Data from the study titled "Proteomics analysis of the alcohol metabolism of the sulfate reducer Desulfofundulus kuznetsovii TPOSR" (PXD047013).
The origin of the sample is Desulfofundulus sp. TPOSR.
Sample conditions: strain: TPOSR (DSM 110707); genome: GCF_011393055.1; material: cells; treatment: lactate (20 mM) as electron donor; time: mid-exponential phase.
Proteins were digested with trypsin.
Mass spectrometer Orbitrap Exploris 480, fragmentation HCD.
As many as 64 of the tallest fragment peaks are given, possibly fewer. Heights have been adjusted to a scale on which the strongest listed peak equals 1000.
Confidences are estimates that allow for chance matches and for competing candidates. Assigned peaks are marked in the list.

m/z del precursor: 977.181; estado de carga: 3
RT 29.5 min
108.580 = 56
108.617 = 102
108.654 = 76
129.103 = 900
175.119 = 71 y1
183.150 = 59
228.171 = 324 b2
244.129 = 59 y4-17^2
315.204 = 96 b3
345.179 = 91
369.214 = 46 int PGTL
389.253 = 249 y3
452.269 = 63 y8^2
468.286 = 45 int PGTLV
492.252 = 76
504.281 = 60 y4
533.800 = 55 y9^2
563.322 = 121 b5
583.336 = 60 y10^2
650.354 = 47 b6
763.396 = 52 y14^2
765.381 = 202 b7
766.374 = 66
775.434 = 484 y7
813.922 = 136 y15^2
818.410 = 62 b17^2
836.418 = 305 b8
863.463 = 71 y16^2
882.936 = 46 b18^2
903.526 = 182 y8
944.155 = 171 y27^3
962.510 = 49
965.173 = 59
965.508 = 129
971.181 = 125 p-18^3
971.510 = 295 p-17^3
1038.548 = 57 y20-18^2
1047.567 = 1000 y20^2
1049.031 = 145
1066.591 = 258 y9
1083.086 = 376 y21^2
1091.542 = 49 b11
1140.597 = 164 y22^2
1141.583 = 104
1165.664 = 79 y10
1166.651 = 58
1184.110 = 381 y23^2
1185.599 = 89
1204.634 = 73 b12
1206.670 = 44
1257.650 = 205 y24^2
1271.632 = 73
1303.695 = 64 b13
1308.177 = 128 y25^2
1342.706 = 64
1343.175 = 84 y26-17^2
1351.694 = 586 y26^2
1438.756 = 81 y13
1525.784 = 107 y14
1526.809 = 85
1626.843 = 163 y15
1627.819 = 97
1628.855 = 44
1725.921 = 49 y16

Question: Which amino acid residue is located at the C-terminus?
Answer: Arginine [R].

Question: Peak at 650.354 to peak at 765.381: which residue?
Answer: The match is aspartate (D): gap 115.027, residue mass 115.027.

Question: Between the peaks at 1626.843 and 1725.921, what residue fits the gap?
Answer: The peaks are 99.078 apart, matching valine (V) with residue mass 99.068.

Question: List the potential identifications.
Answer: VKSTFSDAPGTLVTSSGEVYKGTIDITR
Confidence: almost certain
Runners-up: nothing close